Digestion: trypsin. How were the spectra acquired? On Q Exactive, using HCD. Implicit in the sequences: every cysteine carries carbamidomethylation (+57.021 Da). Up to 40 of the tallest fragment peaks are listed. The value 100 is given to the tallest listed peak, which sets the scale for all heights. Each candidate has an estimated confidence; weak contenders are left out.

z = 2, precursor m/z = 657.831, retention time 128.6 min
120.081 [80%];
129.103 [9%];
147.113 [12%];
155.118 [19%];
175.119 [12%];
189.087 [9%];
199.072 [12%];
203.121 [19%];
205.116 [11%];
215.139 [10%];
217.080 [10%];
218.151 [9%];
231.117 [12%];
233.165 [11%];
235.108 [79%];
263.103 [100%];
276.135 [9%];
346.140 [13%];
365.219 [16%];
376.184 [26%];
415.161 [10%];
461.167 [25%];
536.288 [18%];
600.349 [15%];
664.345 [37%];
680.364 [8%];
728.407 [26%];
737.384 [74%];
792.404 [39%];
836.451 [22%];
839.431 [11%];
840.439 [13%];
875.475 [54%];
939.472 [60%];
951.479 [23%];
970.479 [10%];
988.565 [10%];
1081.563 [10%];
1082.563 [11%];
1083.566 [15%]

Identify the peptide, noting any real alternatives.
DFIFQQTM(+15.99)LR
Estimated confidence: fairly confident
Not ruled out: DFLFQQTM(+15.99)LR (doubtful)

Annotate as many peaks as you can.
immonium F (120.081), y1 (175.119), a2 (235.108), b2 (263.103), int(FQ) (276.135), b3 (376.184), y4 (536.288), y5-CH4SO (600.349), y5 (664.345), y6-CH4SO (728.407), y6 (792.404), y7-CH4SO (875.475), y7 (939.472), y8-CH4SO (988.565)
Probable co-eluting peptide: ESFDVGSDIFAK (2+, m/z 657.81): y1 (147.113), y2 (218.151), y3 (365.219), y6 (680.364), y7 (737.384), y8 (836.451), y9 (951.479)